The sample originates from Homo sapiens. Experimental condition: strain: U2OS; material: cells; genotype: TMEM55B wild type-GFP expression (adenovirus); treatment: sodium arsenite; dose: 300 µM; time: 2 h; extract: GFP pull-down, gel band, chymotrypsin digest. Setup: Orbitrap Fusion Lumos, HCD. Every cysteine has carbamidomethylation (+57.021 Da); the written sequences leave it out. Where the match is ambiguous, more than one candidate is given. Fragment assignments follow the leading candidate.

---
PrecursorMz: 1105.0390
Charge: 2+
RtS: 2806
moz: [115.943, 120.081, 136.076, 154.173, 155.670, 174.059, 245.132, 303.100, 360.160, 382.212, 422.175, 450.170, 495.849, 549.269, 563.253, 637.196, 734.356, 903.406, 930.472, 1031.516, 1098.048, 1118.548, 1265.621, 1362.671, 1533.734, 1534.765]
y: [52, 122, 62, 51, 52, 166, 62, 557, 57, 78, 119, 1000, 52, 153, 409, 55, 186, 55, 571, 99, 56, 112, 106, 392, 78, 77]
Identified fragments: 120.081 (immonium F) | 174.059 (b1+) | 303.100 (b2+) | 422.175 (a3+) | 450.170 (b3+) | 549.269 (y4+) | 563.253 (b4+) | 734.356 (y6+) | 930.472 (y8+) | 1031.516 (y9+) | 1118.548 (y10+) | 1265.621 (y11+) | 1362.671 (y12+) | 1533.734 (y14+)
First choice: (ac)-MEFLLGNPFSTPVGQCLEK
Reliability: 99%
Other candidates: none
Theoretical neutral mass: 2208.0595 Da; Mass error: +1.8 ppm; Share of listed intensity explained: 85%; Cleavages seen: 12 of 18; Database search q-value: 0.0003; Protein match: TOM1-like protein 2 (TOM1L2, Q6ZVM7); Precursor neutral mass: 2208.063 Da